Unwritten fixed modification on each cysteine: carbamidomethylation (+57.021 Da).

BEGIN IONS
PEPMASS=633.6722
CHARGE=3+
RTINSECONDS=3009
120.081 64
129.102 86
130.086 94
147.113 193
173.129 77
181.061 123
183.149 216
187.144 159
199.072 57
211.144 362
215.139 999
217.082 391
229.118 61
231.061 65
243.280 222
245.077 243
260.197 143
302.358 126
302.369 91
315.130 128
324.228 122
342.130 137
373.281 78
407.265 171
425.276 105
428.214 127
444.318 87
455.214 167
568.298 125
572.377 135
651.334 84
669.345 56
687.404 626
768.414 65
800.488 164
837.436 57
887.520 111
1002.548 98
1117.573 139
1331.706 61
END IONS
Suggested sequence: DEPLITIDDSIDQALLK, probability 99%
PTMs: none
Formula: C83H139N19O31
Calculated monoisotopic mass: 1897.9884 Da
Intensity explained: 84%
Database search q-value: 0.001
Neutral mass: 1897.995 Da
Order taken from the database: D1-E2
Peak annotations:
129.102	y1-H2O
130.086	y1-NH3
147.113	y1
183.149	internal PL-CO
187.144	y3^2+
211.144	internal PL
215.139	internal IT
217.082	a2
229.118	internal ID
231.061	internal DD
245.077	b2
260.197	y2
315.130	internal DQA
324.228	internal PLI
342.130	b3
373.281	y3
425.276	internal PLIT
428.214	internal IDQA
444.318	y4
455.214	b4
568.298	b5
572.377	y5
651.334	b6-H2O
669.345	b6
687.404	y6
800.488	y7
887.520	y8
1002.548	y9
1117.573	y10
1331.706	y12

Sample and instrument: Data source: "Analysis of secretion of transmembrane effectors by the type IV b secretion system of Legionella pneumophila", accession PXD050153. Source organism: Legionella pneumophila. The protein sample was treated with trypsin for digestion. For these measurements the instrument was Q Exactive and fragmentation was done by HCD.